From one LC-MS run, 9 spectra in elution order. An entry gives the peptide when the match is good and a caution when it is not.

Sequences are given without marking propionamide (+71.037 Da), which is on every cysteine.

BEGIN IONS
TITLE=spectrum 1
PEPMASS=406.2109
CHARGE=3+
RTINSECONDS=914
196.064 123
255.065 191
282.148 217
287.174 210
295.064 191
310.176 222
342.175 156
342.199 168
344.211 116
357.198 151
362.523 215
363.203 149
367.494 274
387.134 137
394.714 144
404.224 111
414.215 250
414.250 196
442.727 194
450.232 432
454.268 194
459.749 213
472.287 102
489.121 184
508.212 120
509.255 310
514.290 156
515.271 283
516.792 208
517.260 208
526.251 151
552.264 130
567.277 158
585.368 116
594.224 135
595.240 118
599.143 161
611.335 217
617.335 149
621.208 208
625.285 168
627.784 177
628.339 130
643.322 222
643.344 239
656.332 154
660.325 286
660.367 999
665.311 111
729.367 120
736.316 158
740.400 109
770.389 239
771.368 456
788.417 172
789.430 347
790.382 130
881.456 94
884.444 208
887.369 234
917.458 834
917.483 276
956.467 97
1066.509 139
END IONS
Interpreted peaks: none made
Ranked matches: unidentified

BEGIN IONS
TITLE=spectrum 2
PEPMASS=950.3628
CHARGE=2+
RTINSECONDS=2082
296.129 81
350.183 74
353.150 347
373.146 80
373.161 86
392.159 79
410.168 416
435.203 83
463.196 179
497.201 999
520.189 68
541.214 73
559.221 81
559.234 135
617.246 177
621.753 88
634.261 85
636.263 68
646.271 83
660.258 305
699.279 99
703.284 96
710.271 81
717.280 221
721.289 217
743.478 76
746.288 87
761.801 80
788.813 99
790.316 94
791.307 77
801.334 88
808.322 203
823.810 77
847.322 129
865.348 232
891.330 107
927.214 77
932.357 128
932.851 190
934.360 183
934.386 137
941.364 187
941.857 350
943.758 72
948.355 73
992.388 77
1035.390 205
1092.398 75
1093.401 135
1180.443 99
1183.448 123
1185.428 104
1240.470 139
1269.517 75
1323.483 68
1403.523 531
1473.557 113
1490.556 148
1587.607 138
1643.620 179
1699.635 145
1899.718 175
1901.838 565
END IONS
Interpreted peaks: none made
Ranked matches: none found

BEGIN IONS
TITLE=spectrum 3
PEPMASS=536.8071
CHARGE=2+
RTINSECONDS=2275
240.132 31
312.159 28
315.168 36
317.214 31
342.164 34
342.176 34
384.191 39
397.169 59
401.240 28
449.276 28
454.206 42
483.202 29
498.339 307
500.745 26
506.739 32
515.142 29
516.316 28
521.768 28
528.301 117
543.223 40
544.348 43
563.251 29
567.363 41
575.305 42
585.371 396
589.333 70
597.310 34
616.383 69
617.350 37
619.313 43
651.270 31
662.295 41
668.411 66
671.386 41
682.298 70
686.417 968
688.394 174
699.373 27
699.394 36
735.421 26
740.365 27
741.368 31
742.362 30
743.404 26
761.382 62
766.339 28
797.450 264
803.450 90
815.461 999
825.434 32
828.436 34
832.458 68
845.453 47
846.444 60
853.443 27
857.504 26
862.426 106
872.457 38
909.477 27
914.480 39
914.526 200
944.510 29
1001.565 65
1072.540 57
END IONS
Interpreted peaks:
y4+: 498.339
y5+: 585.371
y6+: 686.417
y7+: 815.461
y8+: 914.526
y9+: 1001.565
y5-H2O+: 567.363
y6-H2O+: 668.411
y7-H2O+: 797.450
b3-H2O+: 240.132
Ranked matches:
1) ASVETSPLLR - confident, 98%
PTMs: none; Order taken from the database: P7-R10

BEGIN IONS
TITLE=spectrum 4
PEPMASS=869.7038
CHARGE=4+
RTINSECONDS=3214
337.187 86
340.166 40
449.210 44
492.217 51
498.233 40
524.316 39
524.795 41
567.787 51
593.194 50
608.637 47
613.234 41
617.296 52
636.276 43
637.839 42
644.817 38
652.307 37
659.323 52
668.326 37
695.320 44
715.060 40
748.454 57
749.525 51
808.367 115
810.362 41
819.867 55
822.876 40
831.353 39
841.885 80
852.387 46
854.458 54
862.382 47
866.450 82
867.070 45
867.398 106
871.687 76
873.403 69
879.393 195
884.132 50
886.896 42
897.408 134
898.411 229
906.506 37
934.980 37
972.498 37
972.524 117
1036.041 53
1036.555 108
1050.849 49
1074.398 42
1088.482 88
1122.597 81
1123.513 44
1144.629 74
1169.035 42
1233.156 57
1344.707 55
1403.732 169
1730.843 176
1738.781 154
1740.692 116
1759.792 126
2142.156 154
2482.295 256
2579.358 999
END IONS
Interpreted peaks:
y4+: 524.316
y11+: 1403.732
y17++: 1036.041
y18+: 2142.156
y22+: 2482.295
y23+: 2579.358
y24+++: 884.132
b9+: 652.307
b12+: 897.408
y22-NH3++: 1233.156
b7-H2O+: 492.217
b11-H2O+: 808.367
b12-H2O+: 879.393
int APPA: 337.187
Ranked matches:
1) GPGPGGSAASSAPPAATAQVLQAQPEKPQHYTYLK - tentative, 60%

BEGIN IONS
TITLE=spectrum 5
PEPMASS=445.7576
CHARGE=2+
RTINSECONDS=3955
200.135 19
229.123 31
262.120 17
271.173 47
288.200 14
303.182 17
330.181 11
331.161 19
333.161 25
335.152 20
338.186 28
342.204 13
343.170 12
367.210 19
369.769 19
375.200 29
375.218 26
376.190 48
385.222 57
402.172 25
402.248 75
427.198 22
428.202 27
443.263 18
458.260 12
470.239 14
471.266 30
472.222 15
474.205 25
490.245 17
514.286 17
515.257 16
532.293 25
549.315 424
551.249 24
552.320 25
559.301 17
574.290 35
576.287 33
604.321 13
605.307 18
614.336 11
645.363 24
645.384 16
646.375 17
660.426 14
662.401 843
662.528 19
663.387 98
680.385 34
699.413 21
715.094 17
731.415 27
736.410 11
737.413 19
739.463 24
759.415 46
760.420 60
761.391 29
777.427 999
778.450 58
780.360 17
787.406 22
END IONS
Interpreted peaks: none made
Ranked matches: unidentified

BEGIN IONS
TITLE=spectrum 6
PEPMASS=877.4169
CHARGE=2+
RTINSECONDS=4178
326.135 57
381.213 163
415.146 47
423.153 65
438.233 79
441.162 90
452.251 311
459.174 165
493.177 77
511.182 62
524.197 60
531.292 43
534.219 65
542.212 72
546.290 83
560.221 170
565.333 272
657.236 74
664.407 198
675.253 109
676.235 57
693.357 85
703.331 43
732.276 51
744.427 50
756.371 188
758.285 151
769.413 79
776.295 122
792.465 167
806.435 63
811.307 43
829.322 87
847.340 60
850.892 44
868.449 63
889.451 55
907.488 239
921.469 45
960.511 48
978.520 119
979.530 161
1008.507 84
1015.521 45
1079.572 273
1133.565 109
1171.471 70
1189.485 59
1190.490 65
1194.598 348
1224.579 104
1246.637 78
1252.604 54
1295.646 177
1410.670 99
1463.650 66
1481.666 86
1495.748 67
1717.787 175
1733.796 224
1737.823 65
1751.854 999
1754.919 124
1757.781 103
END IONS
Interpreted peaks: none made
Ranked matches: no peptide assigned

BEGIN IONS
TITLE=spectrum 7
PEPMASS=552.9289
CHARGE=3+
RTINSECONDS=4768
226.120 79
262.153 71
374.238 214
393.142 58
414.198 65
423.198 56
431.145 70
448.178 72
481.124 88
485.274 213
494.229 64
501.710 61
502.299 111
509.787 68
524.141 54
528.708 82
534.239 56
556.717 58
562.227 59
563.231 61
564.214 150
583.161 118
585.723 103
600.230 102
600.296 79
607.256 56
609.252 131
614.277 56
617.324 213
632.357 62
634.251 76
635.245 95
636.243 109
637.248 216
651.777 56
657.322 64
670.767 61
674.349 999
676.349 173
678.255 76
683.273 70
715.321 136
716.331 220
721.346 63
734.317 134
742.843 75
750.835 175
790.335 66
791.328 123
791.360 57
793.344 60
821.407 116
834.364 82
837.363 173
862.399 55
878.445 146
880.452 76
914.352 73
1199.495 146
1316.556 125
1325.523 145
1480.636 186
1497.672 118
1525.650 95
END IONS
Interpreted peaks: none made
Ranked matches: no peptide assigned

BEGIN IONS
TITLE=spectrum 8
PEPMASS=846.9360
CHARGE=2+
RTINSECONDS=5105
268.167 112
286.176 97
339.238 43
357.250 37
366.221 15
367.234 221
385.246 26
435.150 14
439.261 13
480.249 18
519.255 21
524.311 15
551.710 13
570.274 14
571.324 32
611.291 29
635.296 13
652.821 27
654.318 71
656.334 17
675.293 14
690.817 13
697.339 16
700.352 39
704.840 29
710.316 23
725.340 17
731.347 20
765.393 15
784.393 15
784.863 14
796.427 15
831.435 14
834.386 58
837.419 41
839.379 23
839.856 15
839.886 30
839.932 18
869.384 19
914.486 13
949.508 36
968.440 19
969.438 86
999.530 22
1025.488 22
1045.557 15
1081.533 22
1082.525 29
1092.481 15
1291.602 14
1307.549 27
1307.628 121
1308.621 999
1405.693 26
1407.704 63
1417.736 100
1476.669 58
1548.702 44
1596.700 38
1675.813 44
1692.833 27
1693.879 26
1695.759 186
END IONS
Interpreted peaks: none made
Ranked matches: none found

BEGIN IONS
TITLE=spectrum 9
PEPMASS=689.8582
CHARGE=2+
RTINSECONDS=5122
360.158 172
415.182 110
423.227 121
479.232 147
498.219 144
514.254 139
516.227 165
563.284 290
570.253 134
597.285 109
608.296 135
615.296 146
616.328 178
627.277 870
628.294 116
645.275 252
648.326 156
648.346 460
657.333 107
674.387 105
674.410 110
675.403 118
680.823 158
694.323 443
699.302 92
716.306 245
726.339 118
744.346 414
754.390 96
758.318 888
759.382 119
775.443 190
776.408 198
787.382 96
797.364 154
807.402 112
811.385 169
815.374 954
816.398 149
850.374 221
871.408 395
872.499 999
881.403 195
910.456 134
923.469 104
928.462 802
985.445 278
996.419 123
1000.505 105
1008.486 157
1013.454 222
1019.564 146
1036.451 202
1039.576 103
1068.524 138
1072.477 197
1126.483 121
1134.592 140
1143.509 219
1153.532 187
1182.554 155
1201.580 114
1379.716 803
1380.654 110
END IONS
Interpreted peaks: none made
Ranked matches: no reliable match

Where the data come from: Sample: Homo sapiens. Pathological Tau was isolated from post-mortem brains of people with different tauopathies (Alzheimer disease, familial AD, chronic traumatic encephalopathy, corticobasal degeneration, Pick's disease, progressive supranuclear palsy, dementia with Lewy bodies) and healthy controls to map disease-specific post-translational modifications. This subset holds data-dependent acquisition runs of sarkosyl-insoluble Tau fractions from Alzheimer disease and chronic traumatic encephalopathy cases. Cortex homogenised, sarkosyl-insoluble fraction isolated by ultracentrifugation, FASP trypsin digestion with acrylamide alkylation, C18 desalting; nanoElute C18 90 min gradient on timsTOF Pro in DDA-PASEF mode. Sample conditions: material: cerebral cortex; clinical group: chronic traumatic encephalopathy; extract: sarkosyl-insoluble fraction. Digestion of the proteins employed trypsin. Measurements were performed with timsTOF Pro as the instrument.